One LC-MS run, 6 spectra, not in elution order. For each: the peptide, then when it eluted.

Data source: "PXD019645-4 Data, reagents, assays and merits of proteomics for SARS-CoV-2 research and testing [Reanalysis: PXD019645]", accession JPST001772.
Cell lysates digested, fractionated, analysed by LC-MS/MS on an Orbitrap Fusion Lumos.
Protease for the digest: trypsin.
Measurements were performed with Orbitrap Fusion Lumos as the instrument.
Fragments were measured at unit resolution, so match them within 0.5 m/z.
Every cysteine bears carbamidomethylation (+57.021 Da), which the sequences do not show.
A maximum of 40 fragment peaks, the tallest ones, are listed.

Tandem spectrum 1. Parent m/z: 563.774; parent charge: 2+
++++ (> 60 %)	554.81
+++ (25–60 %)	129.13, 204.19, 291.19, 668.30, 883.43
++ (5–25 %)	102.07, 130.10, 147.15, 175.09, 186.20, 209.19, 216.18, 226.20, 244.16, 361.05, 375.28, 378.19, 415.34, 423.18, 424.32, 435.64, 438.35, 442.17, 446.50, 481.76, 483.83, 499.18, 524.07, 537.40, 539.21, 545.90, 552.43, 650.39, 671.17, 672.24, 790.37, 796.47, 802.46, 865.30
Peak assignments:
| m/z | ion |
|---|---|
| 147.15 | y1 |
| 204.19 | y2 |
| 291.19 | y3 |
| 438.35 | y4 |
| 539.21 | y5 |
| 668.30 | y6 |
| 796.47 | y7 |
| 883.43 | y8 |
| 244.16 | b2 |
| 129.13 | y1-H2O |
| 186.20 | y2-H2O |
| 650.39 | y6-H2O |
| 226.20 | b2-H2O |
| 481.76 | b9-H2O 2+ |
| 102.07 | a1 |
| 216.18 | a2 |
| 442.17 | b4-NH3 or y8 2+ |
| 554.81 | prec-H2O 2+ |
Possible peptides:
1. ENSKETFSGK: 99%
Retention time: 2.5 min

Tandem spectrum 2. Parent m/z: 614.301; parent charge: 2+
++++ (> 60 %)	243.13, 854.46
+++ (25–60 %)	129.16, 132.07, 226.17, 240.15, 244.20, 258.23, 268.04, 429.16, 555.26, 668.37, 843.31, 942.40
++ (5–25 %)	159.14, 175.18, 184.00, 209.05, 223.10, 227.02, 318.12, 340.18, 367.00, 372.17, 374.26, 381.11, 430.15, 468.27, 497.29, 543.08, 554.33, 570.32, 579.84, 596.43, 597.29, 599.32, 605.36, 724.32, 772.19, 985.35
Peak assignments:
| m/z | ion |
|---|---|
| 244.20 | y2 |
| 381.11 | y3 |
| 468.27 | y4 |
| 555.26 | y5 |
| 668.37 | y6 |
| 854.46 | y7 |
| 985.35 | y8 |
| 243.13 | b2 |
| 374.26 | b3 |
| 129.16 | y1-H2O |
| 226.17 | y2-H2O |
| 543.08 | b4-NH3 |
| 605.36 | prec-H2O 2+ |
| 159.14 | imm. W |
Possible peptides:
1. NQMWLSSHPK: 99%
Retention time: 5.7 min

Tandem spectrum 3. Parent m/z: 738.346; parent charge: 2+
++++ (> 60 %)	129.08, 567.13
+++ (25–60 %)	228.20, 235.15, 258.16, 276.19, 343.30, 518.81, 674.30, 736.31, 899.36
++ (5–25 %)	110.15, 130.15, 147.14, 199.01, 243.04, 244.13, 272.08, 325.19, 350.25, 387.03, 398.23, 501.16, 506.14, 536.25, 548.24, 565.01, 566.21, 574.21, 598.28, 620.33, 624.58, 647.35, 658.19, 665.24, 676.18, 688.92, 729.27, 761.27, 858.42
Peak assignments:
| m/z | ion |
|---|---|
| 147.14 | y1 |
| 276.19 | y2 |
| 536.25 | y4 |
| 665.24 | y5 |
| 736.31 | y6 |
| 899.36 | y7 |
| 518.81 | y8 2+ |
| 567.13 | y9 2+ |
| 688.92 | y11 2+ |
| 228.20 | b2 |
| 343.30 | b3 |
| 129.08 | y1-H2O |
| 258.16 | y2-H2O |
| 647.35 | y5-H2O |
| 325.19 | b3-H2O |
| 729.27 | prec-H2O 2+ |
| 110.15 | imm. H |
Possible peptides:
1. VKDPHYAEMEEK: 99%
Retention time: 4.0 min

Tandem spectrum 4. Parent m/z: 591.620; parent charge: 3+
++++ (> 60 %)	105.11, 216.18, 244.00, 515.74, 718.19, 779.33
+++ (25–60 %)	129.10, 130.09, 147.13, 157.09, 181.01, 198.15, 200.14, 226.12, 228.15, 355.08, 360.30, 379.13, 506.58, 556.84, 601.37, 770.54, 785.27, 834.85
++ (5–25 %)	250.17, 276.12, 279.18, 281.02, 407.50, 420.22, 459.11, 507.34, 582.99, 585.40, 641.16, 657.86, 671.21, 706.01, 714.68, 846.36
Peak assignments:
| m/z | ion |
|---|---|
| 147.13 | y1 |
| 360.30 | y3 |
| 718.19 | y6 |
| 846.36 | y7 |
| 515.74 | y9 2+ |
| 601.37 | y11 2+ |
| 657.86 | y12 2+ |
| 714.68 | y13 2+ |
| 779.33 | y14 2+ |
| 216.18 | b2 |
| 459.11 | b4 |
| 585.40 | b11 2+ |
| 129.10 | y1-H2O |
| 228.15 | y2-H2O |
| 706.01 | y13-H2O 2+ |
| 198.15 | b2-H2O |
| 641.16 | b12-H2O 2+ or b12-NH3 2+ |
Possible peptides:
1. SQENLGNPSKNEDNVK: 99%
Retention time: 3.9 min

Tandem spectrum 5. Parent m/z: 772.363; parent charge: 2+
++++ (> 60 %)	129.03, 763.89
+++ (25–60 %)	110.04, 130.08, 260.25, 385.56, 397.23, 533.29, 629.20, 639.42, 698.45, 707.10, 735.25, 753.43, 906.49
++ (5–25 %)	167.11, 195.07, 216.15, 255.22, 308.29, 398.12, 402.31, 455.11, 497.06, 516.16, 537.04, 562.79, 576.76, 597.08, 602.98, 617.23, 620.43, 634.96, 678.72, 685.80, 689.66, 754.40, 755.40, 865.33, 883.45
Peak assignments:
| m/z | ion |
|---|---|
| 260.25 | y2 |
| 397.23 | y3 |
| 639.42 | y6 |
| 753.43 | y7 |
| 634.96 | y11 2+ |
| 707.10 | y13 2+ |
| 533.29 | b5 |
| 516.16 | b5-NH3 |
| 110.04 | imm. H |
| 754.40 | y7 M+1 |
Possible peptides:
1. MGSKEEENGQGHLK: 99%
Retention time: 2.4 min

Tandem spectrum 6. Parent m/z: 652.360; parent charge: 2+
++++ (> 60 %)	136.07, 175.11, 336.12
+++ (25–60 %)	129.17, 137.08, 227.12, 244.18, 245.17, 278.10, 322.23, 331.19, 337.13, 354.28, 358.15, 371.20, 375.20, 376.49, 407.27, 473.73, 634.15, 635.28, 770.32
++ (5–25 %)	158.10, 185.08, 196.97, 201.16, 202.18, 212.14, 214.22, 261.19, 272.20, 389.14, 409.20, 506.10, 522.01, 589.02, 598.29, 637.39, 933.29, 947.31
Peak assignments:
| m/z | ion |
|---|---|
| 175.11 | y1 |
| 371.20 | y3 |
| 635.28 | y5 |
| 947.31 | y9 |
| 244.18 | b2 |
| 598.29 | b6 |
| 770.32 | b8 |
| 158.10 | y1-NH3 |
| 227.12 | b2-NH3 |
| 136.07 | imm. Y |
Possible peptides:
1. SRLPGSATYPVR: 99%
Retention time: 5.8 min